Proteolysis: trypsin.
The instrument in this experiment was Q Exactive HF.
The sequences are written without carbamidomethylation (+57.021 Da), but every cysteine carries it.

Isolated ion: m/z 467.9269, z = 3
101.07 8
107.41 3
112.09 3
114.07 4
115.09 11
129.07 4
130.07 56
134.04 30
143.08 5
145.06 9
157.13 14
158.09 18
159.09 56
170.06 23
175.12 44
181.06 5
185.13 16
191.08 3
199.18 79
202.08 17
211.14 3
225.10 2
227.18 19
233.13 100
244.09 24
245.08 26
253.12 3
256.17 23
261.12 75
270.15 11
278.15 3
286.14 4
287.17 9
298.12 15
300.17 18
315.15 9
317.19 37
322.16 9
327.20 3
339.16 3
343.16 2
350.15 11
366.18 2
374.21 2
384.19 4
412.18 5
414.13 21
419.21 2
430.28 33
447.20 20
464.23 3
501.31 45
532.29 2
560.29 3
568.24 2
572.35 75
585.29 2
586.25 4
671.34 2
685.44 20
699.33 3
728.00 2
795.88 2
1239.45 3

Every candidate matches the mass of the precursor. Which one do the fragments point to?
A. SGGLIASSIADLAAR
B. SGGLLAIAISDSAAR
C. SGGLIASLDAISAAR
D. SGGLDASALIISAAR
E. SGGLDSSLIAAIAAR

It is E, SGGLDSSLIAAIAAR. Matched b and y ions stand at 5 for A, 4 for B, 4 for C, 4 for D and 8 for E.

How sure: 99%
Explained peaks: 112.09 = imm(R-NH3), 145.06 = b2, 158.09 = y1-NH3, 175.12 = y1, 202.08 = b3, 256.17 = IAA internal, 286.14 = GLD internal, 300.17 = y3-NH3, 317.19 = y3, 327.20 = AAIA internal, 343.16 = GGLD internal, 412.18 = b5-H2O, 430.28 = y4, 501.31 = y5, 572.35 = y6, 586.25 = b7-H2O, 685.44 = y7, 699.33 = b8-H2O